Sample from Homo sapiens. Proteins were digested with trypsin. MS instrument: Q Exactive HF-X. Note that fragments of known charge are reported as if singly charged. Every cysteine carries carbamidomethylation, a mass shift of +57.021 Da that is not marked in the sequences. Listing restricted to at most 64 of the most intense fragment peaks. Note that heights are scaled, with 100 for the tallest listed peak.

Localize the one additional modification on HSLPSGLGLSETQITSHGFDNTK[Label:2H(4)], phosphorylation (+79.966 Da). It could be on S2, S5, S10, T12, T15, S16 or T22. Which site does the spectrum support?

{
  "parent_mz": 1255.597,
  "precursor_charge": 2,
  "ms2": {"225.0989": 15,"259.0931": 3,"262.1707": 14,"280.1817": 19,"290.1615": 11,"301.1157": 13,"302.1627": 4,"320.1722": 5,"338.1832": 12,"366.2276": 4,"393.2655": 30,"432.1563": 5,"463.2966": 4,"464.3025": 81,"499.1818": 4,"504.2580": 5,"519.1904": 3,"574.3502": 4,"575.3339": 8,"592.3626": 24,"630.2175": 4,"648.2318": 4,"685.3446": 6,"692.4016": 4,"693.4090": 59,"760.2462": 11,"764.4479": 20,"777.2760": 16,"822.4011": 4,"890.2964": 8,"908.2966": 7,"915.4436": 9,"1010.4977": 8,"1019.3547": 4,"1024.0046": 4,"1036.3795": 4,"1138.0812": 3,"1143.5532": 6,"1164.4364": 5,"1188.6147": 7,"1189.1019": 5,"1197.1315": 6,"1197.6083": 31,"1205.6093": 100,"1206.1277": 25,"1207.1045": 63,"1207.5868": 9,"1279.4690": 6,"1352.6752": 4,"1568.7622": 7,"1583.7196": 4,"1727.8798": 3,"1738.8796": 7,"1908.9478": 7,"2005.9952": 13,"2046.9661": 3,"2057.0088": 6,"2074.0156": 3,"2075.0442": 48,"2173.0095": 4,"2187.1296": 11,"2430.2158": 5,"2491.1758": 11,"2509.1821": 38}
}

The site is S5, that is, HSLPS[Phospho]GLGLSETQITSHGFDNTK[Label:2H(4)]. A modification at S5 accounts for b2 at 225.0989, b3 at 338.1832 and y21^2 at 1143.5532, whereas one at S2 does not. Ion(s) y14 at 1568.7622, y16 at 1738.8796 and y18 at 1908.9478: match for S5, no match for S10. The modification must be on S5, not on T12, to fit y14 at 1568.7622, y16 at 1738.8796 and y18 at 1908.9478.

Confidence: 0.99
Peak annotations: 225.0989 [b2] | 320.1722 [b3-18] | 338.1832 [b3] | 366.2276 [y3] | 504.2580 [b5-98] | 685.3446 [y6] | 822.4011 [y7] | 1010.4977 [y9] | 1024.0046 [b20-98^2] | 1138.0812 [y22-98^2] | 1143.5532 [y21^2] | 1352.6752 [y12] | 1568.7622 [y14] | 1583.7196 [b15-18] | 1727.8798 [b17-98] | 1738.8796 [y16] | 1908.9478 [y18] | 2046.9661 [b20-98] | 2075.0442 [y20-98] | 2173.0095 [y20]